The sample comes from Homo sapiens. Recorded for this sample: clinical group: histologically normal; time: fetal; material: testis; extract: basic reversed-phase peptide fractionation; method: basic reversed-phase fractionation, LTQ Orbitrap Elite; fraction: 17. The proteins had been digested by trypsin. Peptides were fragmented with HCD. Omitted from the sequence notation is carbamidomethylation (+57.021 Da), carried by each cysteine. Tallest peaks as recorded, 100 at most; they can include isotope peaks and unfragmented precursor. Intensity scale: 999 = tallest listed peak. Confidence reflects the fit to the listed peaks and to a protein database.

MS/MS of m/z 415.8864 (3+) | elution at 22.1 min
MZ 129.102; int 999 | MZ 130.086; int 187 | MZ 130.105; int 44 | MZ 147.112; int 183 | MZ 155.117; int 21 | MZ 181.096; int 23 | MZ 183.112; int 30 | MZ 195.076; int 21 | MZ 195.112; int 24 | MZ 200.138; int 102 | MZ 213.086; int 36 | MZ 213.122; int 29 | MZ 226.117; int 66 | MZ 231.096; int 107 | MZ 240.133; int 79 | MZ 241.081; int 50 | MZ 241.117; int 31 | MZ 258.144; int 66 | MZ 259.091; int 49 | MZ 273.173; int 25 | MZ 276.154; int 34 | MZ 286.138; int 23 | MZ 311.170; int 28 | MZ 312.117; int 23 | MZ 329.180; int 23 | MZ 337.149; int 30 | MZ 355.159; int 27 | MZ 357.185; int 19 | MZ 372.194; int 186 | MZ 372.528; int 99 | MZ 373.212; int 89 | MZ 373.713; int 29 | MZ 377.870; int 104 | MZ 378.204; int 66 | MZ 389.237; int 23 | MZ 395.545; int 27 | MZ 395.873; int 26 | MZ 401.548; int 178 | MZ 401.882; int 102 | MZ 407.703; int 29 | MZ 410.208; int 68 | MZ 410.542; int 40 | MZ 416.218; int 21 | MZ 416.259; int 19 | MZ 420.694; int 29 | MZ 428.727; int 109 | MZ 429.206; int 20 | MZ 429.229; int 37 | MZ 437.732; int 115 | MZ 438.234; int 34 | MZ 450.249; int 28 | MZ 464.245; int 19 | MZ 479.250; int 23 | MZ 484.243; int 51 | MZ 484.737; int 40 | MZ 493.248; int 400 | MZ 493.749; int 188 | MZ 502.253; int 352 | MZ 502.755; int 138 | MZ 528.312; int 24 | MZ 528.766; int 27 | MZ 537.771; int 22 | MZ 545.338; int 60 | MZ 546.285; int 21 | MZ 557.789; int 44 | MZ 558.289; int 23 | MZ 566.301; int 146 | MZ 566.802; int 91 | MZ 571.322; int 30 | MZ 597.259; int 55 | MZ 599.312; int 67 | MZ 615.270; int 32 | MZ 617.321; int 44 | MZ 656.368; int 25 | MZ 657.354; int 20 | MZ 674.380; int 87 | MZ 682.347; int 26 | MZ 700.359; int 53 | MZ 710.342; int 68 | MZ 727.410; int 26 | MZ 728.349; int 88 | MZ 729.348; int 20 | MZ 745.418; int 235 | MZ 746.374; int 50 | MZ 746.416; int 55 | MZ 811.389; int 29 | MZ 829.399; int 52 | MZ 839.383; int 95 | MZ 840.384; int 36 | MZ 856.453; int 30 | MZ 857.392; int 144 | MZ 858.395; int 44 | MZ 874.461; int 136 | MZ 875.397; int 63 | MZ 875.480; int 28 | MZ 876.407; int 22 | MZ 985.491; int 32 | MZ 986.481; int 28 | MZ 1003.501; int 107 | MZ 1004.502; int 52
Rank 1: [Carbamyl]-AKEEAERLEK
Estimated probability: 99%
Molecular formula: C51H88N16O20
Theoretical neutral mass: 1244.6361 Da
Mass error: +1.0 ppm
Cleavages seen: 9 of 9
Precursor neutral mass: 1244.637 Da
Order taken from the database: none
Assignments:
y1-H2O	129.102
y1-NH3	130.086
y1-H2O isotope	130.105
y1	147.112
b2-NH3	226.117
internal-EE-CO	231.096
internal-EE-H2O	241.081
y2-H2O	258.144
internal-EE	259.091
y4^2	273.173
y2	276.154
y5-NH3^2	329.180
b3-NH3	355.159
internal-AER	357.185
y6^2	373.212
y6^2 isotope	373.713
y9^3	377.870
y9^3 isotope	378.204
y3	389.237
p-NH3^3	410.208
p-NH3^3 isotope	410.542
b7-NH3^2	420.694
y7-H2O^2	428.727
b7^2	429.206
y7-H2O^2 isotope	429.229
y7^2	437.732
y7^2 isotope	438.234
y8-H2O^2	493.248
y8-H2O^2 isotope	493.749
y8^2	502.253
y8^2 isotope	502.755
y4-NH3	528.312
y4	545.338
y9-NH3^2	557.789
y9-NH3^2 isotope	558.289
y9^2	566.301
y9^2 isotope	566.802
y5-H2O	656.368
y5-NH3	657.354
y5	674.380
y6-H2O	727.410
y6	745.418
y6 isotope	746.416
y7-H2O	856.453
y7	874.461
y8-H2O	985.491
y8-NH3	986.481
y8	1003.501
y8 isotope	1004.502